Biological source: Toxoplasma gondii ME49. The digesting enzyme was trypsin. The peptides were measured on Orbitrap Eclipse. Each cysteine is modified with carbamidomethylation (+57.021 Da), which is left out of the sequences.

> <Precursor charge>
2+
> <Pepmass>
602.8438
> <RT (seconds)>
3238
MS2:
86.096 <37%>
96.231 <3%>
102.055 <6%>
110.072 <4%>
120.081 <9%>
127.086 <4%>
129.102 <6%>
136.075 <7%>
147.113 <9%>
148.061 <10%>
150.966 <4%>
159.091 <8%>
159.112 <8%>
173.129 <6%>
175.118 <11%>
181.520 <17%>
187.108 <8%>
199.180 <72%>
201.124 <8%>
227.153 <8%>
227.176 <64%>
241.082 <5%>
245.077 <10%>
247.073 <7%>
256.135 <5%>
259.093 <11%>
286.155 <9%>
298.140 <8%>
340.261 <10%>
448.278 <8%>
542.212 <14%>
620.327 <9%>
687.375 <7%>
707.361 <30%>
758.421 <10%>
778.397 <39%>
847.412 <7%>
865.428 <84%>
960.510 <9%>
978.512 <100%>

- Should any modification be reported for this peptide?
  Nope.

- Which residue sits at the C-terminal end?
  K, that is, lysine.

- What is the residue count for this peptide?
  12 residues in total.

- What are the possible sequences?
  LLLSASGDSTLK
Conf.: very high

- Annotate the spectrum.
  immonium L/I at 86.096; y1-H2O at 129.102; y1 at 147.113; int(LS-CO) at 173.129; a2 at 199.180; int(LS) at 201.124; b2 at 227.176; b3 at 340.261; y4 at 448.278; y6 at 620.327; y7 at 707.361; y8 at 778.397; y9-H2O at 847.412; y9 at 865.428; y10-H2O at 960.510; y10 at 978.512

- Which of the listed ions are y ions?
  y1, y4, y6, y7, y8, y9 and y10.